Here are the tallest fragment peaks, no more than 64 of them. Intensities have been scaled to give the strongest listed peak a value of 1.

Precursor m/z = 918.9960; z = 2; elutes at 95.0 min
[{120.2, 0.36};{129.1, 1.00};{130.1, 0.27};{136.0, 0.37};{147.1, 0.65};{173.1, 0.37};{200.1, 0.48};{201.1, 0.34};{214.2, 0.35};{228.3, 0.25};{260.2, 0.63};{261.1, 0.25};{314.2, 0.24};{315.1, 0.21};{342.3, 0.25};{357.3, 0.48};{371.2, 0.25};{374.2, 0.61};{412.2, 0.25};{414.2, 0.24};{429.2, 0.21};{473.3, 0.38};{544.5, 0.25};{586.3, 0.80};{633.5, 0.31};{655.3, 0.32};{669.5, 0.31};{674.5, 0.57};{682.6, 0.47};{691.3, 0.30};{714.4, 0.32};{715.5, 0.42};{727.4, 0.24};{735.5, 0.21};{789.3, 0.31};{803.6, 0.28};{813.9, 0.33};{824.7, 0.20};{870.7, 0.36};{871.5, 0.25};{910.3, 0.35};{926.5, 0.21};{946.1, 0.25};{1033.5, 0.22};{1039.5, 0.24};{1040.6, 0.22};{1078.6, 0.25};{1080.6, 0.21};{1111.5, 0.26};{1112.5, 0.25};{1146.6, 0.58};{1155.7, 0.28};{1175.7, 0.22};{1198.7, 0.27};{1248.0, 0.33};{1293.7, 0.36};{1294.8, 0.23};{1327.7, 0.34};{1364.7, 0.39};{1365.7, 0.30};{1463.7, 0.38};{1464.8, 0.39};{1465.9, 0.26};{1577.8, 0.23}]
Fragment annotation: 129.1 = a2, 147.1 = y1, 260.2 = y2, 374.2 = y3, 1146.6 = b10, 1464.8 = b13 iso1, 1364.7 = b12, 1463.7 = b13, 473.3 = y4, 136.0 = immonium Y, 1293.7 = b11, 120.2 = immonium F, 910.3 = parent-H2O++, 669.5 = y11++, 691.3 = y6, 1365.7 = b12 iso1, 544.5 = y5, 727.4 = a7, 1294.8 = b11 iso1, 1577.8 = b14, 1033.5 = b9
Peptide: VGIDDVRDYLFAVNIK
Conf.: very strong
PTMs: none
Calculated mass: 1835.9781 Da
Share of listed intensity explained: 39%
Organism: Homo sapiens
Neutral mass: 1835.977 Da
Residues the ladder does not order: V1-D5, V6-Y9

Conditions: The analysed material came from Homo sapiens. Sample conditions: strain: HEK; material: cell lysate; extract: GFP-Trap immunoprecipitation, on-bead trypsin/LysC digest; time: 2 days after transfection. The protease used was trypsin. Acquisition details: instrument Orbitrap Fusion, fragmentation HCD. Fragments were measured at unit resolution, so match them within 0.5 m/z.